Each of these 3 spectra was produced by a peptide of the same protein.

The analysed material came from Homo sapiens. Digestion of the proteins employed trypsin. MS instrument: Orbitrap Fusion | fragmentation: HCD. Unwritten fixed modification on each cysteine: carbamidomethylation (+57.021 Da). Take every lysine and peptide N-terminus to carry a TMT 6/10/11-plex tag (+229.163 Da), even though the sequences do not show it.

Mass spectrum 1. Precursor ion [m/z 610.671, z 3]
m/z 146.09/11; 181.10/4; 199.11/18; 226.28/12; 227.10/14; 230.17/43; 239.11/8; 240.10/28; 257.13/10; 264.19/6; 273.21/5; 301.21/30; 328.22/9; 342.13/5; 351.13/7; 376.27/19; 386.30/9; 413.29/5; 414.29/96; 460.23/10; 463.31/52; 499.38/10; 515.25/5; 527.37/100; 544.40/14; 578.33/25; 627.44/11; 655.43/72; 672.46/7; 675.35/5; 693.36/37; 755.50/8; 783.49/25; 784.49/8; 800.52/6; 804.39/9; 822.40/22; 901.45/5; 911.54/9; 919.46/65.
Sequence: ALLQQQPEDDSK
Reliability: 99%
Matched peaks: 527.37 [b3], 414.29 [b2], 655.43 [b4], 919.46 [y6], 463.31 [y2], 230.17 [cleaved tag], 693.36 [y4], 301.21 [b1], 578.33 [y3], 783.49 [b5], 822.40 [y5], 376.27 [y1], 199.11 [internal PE-CO], 227.10 [internal PE], 627.44 [a4], 460.23 [y6(2+)], 499.38 [a3], 257.13 [internal QQ], 804.39 [y5-H2O], 911.54 [b6], 386.30 [a2], 755.50 [a5], 515.25 [y7-H2O(2+)], 901.45 [y6-H2O], 273.21 [a1], 342.13 [internal PED], 675.35 [y4-H2O]

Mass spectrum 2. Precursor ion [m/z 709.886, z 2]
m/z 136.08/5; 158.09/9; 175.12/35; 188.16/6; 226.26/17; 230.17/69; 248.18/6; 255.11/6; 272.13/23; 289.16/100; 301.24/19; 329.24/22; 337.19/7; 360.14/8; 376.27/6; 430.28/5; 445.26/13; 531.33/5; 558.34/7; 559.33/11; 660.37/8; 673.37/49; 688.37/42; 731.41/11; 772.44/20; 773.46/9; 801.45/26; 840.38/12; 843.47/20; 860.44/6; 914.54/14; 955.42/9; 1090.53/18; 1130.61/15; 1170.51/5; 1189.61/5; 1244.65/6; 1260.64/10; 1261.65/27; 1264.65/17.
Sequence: VTEELLTDNR
Reliability: 99%
Matched peaks: 289.16 [y2], 230.17 [cleaved tag], 688.37 [b4], 175.12 [y1], 801.45 [b5], 272.13 [y2-NH3], 329.24 [b1], 301.24 [a1], 1090.53 [y9], 1130.61 [b8], 914.54 [b6], 559.33 [b3], 731.41 [y6], 773.46 [a5], 158.09 [y1-NH3], 660.37 [a4], 360.14 [internal TEE], 860.44 [y7], 1244.65 [b9], 531.33 [a3], 430.28 [b2]

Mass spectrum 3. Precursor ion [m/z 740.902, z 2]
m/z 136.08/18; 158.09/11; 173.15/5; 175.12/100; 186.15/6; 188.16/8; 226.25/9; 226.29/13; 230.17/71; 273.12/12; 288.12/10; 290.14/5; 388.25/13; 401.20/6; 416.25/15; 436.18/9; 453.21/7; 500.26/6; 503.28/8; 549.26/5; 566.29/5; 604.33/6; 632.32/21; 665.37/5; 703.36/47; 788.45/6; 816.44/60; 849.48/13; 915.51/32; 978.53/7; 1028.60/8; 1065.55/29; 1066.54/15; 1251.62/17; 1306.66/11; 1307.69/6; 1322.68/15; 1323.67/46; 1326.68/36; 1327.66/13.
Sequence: WSEALVLYDR
Reliability: 99%
Matched peaks: 175.12 [y1], 230.17 [cleaved tag], 816.44 [b5], 703.36 [b4], 915.51 [b6], 1065.55 [y9], 632.32 [b3], 136.08 [imm Y], 416.25 [b1], 388.25 [a1], 849.48 [y7], 273.12 [y2-NH3], 158.09 [y1-NH3], 288.12 [internal SEA], 436.18 [y3-NH3], 1028.60 [b7], 503.28 [b2], 978.53 [y8], 453.21 [y3], 604.33 [a3], 788.45 [a5], 401.20 [internal SEAL], 665.37 [y5], 566.29 [y4], 290.14 [y2], 549.26 [y4-NH3]

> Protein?
Signal recognition particle subunit SRP68 (SRP68, Q9UHB9).

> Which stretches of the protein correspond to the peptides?
VTEELLTDNR (113-122), ALLQQQPEDDSK (405-416), WSEALVLYDR (479-488).

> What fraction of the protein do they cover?
5%, that is 32 of 627 residues.